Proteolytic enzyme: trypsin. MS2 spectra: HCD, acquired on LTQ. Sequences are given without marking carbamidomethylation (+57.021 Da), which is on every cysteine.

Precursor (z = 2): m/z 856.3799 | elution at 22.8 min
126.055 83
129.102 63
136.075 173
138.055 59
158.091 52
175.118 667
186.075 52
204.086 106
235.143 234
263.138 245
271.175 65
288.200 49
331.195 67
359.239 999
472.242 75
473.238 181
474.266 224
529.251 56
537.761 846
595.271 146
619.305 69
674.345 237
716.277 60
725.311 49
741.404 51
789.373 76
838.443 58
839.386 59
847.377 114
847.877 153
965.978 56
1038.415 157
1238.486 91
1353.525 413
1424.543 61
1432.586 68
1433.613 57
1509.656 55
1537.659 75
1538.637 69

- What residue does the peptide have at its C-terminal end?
  Arginine (R)

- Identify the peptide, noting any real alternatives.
  VYMEDERDAEDAIR
ID confidence: almost certain

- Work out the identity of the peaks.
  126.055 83 n/a
129.102 63 n/a
136.075 173 immonium Y
138.055 59 n/a
158.091 52 y1-NH3
175.118 667 y1
186.075 52 n/a
204.086 106 n/a
235.143 234 a2
263.138 245 b2
271.175 65 y2-NH3
288.200 49 y2
331.195 67 n/a
359.239 999 y3
472.242 75 n/a
473.238 181 y8^2
474.266 224 y4
529.251 56 y9-NH3^2
537.761 846 y9^2
595.271 146 y10^2
619.305 69 n/a
674.345 237 y6
716.277 60 n/a
725.311 49 y12^2
741.404 51 n/a
789.373 76 y7
838.443 58 n/a
839.386 59 n/a
847.377 114 precursor-H2O^2
847.877 153 precursor-NH3^2
965.978 56 n/a
1038.415 157 b8
1238.486 91 b10
1353.525 413 b11
1424.543 61 b12
1432.586 68 y12-NH3
1433.613 57 n/a
1509.656 55 a13
1537.659 75 b13
1538.637 69 n/a

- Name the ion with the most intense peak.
  Assignment for m/z 359.239: y3, i.e. the last 3 residues (AIR), charge 1+.

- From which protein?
  Serine/arginine-rich splicing factor RS40 (RS40, P92965), residues 40 to 53 (not unique: other genes encoding it, 6).